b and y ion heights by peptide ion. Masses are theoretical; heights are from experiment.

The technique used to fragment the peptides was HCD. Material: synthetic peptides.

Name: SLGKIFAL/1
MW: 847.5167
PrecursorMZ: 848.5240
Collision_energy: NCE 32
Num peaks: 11
201.123 13 b2
203.139 2 y2
258.145 6 b3
350.207 2 y3
386.240 38 b4
463.292 2 y4
499.324 100 b5
591.386 5 y5
646.392 37 b6
648.408 9 y6
717.429 29 b7

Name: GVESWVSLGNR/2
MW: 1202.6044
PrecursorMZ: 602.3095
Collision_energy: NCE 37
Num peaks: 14
157.097 43 b2
175.119 17 y1
286.140 8 b3
289.162 4 y2
346.183 24 y3
373.172 8 b4
459.267 17 y4
546.299 100 y5
559.251 1 b5
645.368 86 y6
831.447 32 y7
918.479 43 y8
1029.500 7 b10
1047.522 20 y9

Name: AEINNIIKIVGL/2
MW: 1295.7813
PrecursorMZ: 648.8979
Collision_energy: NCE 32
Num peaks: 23
132.102 30 y1
189.123 72 y2
201.087 100 b2
288.192 23 y3
314.171 17 b3
401.276 6 y4
428.214 9 b4
448.764 7 b8^2
505.306 2 b9^2
529.371 57 y5
542.257 27 b5
583.351 4 b11^2
642.455 87 y6
655.341 62 b6
755.539 22 y7
768.425 52 b7
869.582 22 y8
896.520 30 b8
983.625 29 y9
1009.604 92 b9
1096.709 8 y10
1108.672 20 b10
1165.694 4 b11

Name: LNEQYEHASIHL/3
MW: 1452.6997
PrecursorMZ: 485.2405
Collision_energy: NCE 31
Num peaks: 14
132.102 100 y1
228.134 30 b2
269.161 62 y2
339.190 11 y6^2
403.711 10 y7^2
457.704 9 b7^2
469.277 16 y4
540.314 25 y5
613.794 25 y10^2
670.815 62 y11^2
677.373 32 y6
806.416 21 y7
969.479 29 y8
1072.469 10 b9

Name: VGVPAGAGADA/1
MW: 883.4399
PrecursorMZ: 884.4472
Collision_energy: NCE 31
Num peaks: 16
205.082 2 y2
256.166 4 b3
276.119 1 y3
333.140 3 y4
353.218 2 b4
404.178 3 y5
424.255 4 b5
461.199 12 y6
481.277 4 b6
532.236 3 y7
552.314 8 b7
609.336 3 b8
629.289 100 y8
680.373 5 b9
728.357 5 y9
795.400 3 b10

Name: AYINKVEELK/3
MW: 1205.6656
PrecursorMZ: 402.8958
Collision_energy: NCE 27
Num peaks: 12
147.113 26 y1
235.108 28 b2
260.197 38 y2
373.226 12 y6^2
389.239 7 y3
430.248 75 y7^2
486.790 100 y8^2
518.282 25 y4
568.322 43 y9^2
617.350 49 y5
745.445 40 y6
859.488 41 y7